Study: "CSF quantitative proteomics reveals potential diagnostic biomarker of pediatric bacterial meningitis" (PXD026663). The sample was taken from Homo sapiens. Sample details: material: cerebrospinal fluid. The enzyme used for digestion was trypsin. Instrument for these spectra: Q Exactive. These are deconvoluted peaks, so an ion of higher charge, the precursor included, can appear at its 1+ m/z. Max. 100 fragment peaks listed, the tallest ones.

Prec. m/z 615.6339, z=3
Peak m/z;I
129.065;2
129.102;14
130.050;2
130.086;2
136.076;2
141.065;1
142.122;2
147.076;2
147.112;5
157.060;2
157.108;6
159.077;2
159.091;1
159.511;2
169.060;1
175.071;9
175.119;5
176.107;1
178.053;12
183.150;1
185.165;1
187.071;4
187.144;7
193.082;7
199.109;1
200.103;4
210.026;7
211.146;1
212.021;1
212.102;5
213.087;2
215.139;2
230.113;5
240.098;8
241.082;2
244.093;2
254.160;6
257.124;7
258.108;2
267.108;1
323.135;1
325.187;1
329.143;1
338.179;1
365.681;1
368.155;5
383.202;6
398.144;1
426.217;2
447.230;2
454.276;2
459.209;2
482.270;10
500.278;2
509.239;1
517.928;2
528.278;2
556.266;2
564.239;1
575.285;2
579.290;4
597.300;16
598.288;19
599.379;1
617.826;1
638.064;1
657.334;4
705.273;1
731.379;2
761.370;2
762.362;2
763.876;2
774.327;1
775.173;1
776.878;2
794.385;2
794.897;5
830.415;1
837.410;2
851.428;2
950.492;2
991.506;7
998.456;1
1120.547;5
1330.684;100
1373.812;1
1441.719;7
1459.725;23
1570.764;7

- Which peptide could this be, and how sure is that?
  * EGAQEPLEQQRPSGYR (confidence 0.99)

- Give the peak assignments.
  1330.684 = y11 | 1459.725 = y12 | 240.098 = b3-H2O | 1570.764 = y13-NH3 | 991.506 = y8 | 1441.719 = y12-H2O | 257.124 = int(QQ) | 157.108 = y1-H2O | 254.160 = int(RP) | 175.119 = y1 | 230.113 = a3 | 1120.547 = y9 | 368.155 = b4-H2O | 657.334 = y11-NH3++ | 187.071 = b2 | 200.103 = int(AQ) | 579.290 = y5 | 258.108 = b3 | 129.065 = int(GA) | 136.076 = Y immonium | 159.077 = a2 | 169.060 = b2-H2O | 183.150 = int(PL-CO) | 338.179 = y2 | 329.143 = int(AQE) | 211.146 = int(PL)

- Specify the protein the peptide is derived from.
  Immunoglobulin superfamily member 1 (IGSF1, Q8N6C5), residues 1101 to 1116.